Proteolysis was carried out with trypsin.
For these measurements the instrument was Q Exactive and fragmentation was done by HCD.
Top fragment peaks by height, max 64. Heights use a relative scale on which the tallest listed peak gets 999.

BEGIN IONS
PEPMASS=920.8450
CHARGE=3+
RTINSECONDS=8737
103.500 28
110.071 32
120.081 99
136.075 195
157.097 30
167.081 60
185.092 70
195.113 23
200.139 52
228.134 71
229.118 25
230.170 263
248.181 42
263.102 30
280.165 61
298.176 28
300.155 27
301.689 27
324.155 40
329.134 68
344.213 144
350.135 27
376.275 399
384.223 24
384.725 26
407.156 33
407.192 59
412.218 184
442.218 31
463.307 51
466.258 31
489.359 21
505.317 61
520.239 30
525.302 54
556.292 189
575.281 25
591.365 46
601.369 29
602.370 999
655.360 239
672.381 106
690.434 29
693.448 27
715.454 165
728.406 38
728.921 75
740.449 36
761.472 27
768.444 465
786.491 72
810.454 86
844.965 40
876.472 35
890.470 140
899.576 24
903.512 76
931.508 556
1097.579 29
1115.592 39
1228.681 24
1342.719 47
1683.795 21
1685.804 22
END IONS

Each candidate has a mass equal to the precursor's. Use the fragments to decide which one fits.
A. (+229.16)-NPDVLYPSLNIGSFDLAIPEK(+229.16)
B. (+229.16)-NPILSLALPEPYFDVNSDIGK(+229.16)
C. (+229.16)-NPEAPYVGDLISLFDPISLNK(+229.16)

(+229.16)-NPDVLYPSLNIGSFDLAIPEK(+229.16), labeled A.

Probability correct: 99%
Assignments: 120.08 F immonium | 136.08 Y immonium | 157.10 internal-PS-CO | 167.08 internal-PS-H2O | 185.09 internal-PS | 200.14 internal-LN-CO | 228.13 internal-LN | 229.12 internal-DL | 230.17 whole tag | 263.10 internal-FD | 280.17 internal-PSL-H2O | 298.18 internal-PSL | 300.16 internal-DLA | 301.69 y3++ | 344.21 b1 | 350.14 internal-SFD | 376.28 y1 | 407.16 internal-GSFD | 412.22 internal-PSLN | 505.32 y2 | 525.30 internal-PSLNI | 556.29 b3 | 602.37 y3 | 655.36 b4 | 715.45 y4 | 740.45 a5 | 768.44 b5 | 786.49 y5 | 899.58 y6 | 903.51 a6 | 931.51 b6 | 1097.58 b8-H2O | 1115.59 b8 | 1228.68 b9 | 1342.72 b10